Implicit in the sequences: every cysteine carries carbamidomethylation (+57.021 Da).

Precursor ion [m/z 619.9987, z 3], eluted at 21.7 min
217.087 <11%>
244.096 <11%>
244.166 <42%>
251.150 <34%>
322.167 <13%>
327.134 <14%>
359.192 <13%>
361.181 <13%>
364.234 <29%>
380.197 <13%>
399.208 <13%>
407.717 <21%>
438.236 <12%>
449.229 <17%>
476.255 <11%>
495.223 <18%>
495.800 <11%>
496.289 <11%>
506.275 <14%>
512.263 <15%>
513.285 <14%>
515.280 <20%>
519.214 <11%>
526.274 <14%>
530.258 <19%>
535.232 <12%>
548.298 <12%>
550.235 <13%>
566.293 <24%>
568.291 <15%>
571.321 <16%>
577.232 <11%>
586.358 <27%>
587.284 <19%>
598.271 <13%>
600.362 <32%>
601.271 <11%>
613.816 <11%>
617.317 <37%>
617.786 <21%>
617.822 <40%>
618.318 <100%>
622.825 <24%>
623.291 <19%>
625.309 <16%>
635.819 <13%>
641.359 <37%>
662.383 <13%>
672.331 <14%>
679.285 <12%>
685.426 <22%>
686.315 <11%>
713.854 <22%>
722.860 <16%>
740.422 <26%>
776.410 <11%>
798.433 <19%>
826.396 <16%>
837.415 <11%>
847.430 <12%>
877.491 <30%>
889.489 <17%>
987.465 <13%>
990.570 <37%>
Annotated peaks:
244.166  y2
322.167  b6++
399.208  b8-H2O++
506.275  b5
513.285  y10-H2O++
586.358  y6
587.284  b11++
625.309  b6-H2O
672.331  b13++
685.426  y7
713.854  b14-H2O++
722.860  b14++
847.430  b17-H2O++
Proposed peptides: {"AIHSPHATTQEVATAVPK": "90%"}
Error: -0.1 ppm
Bonds covered: 7 of 17
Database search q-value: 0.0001
Order not fixed by the main ion series: A1-P5, A7-E11, A15-V16, P17-K18
Probably mixed in: LHLHVPAGATPK (2+, m/z 620.86): b2 251.150, b3 364.234, b5 600.362, y7 641.359, y9 877.491, y10 990.570

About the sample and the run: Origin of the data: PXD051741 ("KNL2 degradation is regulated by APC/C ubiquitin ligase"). Sampled organism(s): Arabidopsis thaliana. Experimental condition: extract: IgG bead affinity purification, in-gel tryptic digest. Peptides were produced with trypsin as the protease. The instrument was maXis.